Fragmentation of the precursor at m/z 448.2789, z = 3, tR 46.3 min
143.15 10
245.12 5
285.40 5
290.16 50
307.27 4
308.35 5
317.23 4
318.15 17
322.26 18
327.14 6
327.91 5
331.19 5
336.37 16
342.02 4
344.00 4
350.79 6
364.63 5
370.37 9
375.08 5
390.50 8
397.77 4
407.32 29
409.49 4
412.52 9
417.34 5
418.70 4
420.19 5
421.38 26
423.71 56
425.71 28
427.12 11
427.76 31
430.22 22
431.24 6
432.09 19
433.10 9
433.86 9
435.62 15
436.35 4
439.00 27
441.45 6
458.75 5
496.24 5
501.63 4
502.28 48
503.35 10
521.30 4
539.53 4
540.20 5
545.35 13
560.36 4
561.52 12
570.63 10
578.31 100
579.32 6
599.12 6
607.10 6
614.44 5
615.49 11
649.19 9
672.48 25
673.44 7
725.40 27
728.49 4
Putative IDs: {"K(+57.02)KLPFGIGQIGK": "weak, 50%", "(+57.02)-KKLPFGIGQIGK": "very weak, 25%", "KK(+57.02)LPFGIGQIGK": "very weak, 10%"}
The site of the modification is ambiguous.
Protein match: Glycine--tRNA ligase (glyQS, A6QHA8) | Residues: 192-203 | Species: Staphylococcus aureus | Neutral mass: 1341.815 Da
Peak identities for the first candidate:
317.23,y3
502.28,y5
615.49,y6
308.35,y6²⁺
672.48,y7
336.37,b5²⁺
728.49,b6
421.38,b7²⁺
570.63,b10²⁺
599.12,b11²⁺
412.52,b7-H2O²⁺
561.52,b10-H2O²⁺
503.35,y5 iso1
673.44,y7 iso1

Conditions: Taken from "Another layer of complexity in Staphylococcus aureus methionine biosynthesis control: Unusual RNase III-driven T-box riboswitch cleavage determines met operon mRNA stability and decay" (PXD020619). The analysed material came from Staphylococcus aureus subsp. aureus str. Newman. The sample was digested using trypsin. Tandem mass spectra were obtained by CID. Fragment masses are of low resolution, good to about 0.5 m/z.